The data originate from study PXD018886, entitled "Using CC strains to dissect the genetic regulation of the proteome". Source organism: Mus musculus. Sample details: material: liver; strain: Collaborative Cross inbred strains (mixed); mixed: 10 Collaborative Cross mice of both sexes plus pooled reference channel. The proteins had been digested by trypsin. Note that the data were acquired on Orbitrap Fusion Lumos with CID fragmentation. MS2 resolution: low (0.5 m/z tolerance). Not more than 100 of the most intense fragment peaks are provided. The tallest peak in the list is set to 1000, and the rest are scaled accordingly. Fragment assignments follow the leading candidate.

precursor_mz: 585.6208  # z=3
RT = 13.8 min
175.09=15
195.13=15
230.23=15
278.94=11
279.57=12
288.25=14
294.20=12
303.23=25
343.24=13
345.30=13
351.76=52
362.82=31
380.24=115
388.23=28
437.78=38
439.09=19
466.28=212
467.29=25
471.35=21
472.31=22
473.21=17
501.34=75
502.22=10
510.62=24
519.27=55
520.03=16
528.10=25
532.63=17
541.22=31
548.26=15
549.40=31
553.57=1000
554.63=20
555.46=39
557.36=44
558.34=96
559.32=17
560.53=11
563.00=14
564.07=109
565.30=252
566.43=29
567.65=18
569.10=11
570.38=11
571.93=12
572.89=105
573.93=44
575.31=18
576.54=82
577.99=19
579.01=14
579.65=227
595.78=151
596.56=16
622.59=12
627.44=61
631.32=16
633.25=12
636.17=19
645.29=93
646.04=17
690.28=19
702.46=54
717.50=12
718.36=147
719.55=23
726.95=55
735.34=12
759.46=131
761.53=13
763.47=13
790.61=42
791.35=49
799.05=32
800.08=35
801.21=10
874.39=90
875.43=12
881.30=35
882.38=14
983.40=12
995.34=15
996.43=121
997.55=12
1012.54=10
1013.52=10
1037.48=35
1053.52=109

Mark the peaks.
- 303.23: y(2) +QR
- 466.28: y(3) +Y
- 565.30: y(4) +V
- 702.46: y(5) +H
- 351.76: y(5)++
- 759.46: y(6) +G
- 380.24: y(6)++
- 874.39: y(7) +D
- 437.78: y(7)++
- 1037.48: y(8) +Y
- 519.27: y(8)++
- 388.23: b(2) +[TMT6plex]-SA
- 501.34: b(3) +L
- 558.34: b(4) +G
- 718.36: b(5) +C[Carbamidomethyl]
- 881.30: b(6) +Y
- 996.43: b(7) +D
- 1053.52: b(8) +G
- 595.78: b(9)++ +H
- 645.29: b(10)++ +V
- 726.95: b(11)++ +Y
- 579.65: prec-H2O+++
- 467.29: y(3) 13C
- 502.22: b(3) 13C
- 559.32: b(4) 13C
- 566.43: y(4) 13C
- 719.55: b(5) 13C
- 875.43: y(7) 13C
- 882.38: b(6) 13C
- 997.55: b(7) 13C

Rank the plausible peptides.
[TMT6plex]-SALGC[Carbamidomethyl]YDGHVYQR (secure)

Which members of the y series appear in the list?
y2, y3, y4, y5, y6, y7 and y8.

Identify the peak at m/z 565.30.
The ion y(4) gives the peak at m/z 565.30; it corresponds to the last 4 residues (VYQR), charge 1+.